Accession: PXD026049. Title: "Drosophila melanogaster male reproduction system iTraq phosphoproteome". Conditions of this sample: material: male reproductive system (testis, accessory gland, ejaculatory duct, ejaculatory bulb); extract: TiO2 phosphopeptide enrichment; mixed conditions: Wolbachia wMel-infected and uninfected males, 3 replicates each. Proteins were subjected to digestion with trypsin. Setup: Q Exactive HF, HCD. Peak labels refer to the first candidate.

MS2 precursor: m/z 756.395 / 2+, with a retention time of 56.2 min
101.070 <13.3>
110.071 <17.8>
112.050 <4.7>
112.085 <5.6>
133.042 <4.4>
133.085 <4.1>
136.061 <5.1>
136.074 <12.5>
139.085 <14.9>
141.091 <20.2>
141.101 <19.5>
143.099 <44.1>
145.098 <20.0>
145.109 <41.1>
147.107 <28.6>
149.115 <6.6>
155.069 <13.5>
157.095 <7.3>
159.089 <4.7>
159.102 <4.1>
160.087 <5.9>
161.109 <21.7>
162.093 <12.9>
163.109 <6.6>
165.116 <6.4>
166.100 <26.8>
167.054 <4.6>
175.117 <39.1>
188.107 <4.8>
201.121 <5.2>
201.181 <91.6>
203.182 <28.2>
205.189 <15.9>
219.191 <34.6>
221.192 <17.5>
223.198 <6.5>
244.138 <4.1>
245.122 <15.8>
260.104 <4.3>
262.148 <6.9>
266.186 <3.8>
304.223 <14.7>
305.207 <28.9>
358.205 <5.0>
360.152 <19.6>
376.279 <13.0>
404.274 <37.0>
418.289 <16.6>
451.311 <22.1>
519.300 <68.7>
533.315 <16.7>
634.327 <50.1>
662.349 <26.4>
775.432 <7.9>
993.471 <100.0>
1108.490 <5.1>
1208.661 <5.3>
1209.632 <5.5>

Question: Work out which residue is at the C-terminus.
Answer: Arginine, written R.

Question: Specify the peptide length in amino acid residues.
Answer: 10 residues.

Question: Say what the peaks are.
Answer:
175.117  y1 +R
262.148  y2 +S
634.327  y5 +VC(+57.02)L
993.471  y8 +PFD
1108.490  y9 +D
404.274  b1 +(+304.21)-V
519.300  b2 +D
244.138  y2-H2O
245.122  y2-NH3
358.205  y3-NH3
376.279  a1
360.152  int(DPF)
112.085  imm. R-NH3
133.042  imm. C(cam)
305.207  whole tag

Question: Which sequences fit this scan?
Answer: (+304.21)-VDPFDVC(+57.02)LSR
Reliability: 0.99